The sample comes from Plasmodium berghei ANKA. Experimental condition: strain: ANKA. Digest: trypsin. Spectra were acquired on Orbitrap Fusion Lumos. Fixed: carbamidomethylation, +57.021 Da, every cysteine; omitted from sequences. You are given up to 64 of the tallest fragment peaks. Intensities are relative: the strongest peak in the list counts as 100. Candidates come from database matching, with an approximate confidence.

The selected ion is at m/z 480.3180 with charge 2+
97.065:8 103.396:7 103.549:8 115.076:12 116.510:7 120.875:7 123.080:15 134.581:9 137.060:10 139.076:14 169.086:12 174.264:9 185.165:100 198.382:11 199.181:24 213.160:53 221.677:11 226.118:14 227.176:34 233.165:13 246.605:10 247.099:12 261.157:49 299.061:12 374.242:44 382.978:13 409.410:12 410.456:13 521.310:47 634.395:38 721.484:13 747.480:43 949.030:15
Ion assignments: 261.157 = y2 +NK, 374.242 = y3 +L, 521.310 = y4 +F, 634.395 = y5 +L, 747.480 = y6 +I, 213.160 = b2 +VL, 185.165 = a2, 199.181 = LI-CO internal, 227.176 = LI internal
First choice: VLILFLNK [secure]
Chemical formula: C48H82N10O10
Intensity explained: 62%
Bond coverage: 5 of 7
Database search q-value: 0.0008
Protein match: RNA polymerase II-associated protein 1, putative (PBANKA_0516700, A0A509AF18)
Residues: 1244-1251
Organism: Plasmodium berghei